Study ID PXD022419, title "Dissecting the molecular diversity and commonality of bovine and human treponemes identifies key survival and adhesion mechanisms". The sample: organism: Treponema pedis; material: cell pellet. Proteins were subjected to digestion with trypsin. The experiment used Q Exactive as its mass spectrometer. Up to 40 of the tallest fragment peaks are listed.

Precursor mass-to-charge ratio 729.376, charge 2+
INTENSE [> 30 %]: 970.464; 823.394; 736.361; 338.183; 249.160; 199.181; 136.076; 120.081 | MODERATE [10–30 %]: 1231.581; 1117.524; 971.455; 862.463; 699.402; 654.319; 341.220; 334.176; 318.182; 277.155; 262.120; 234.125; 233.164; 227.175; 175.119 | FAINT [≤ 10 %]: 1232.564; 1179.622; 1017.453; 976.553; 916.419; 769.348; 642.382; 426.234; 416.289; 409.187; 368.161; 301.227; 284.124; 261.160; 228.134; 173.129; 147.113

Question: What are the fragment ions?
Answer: 175.119 -> y1+ +R; 338.183 -> y2+ +Y; 736.361 -> y6+; 823.394 -> y7+ +S; 970.464 -> y8+ +F; 1117.524 -> y9+ +F; 1231.581 -> y10+ +N; 227.175 -> b2+ +LL; 341.220 -> b3+ +N; 199.181 -> a2+; 228.134 -> int LN; 234.125 -> int NF-CO; 262.120 -> int NF; 409.187 -> int NFF; 120.081 -> imm F; 136.076 -> imm Y

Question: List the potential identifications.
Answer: {"LLNFFSPVSDYR": 0.99}
Probable co-eluting peptide: LYGFLYGPEGLVK (2+), giving 147.113 -> y1+; 277.155 -> b2+; 334.176 -> b3+; 416.289 -> y4+; 642.382 -> y6+; 699.402 -> y7+; 862.463 -> y8+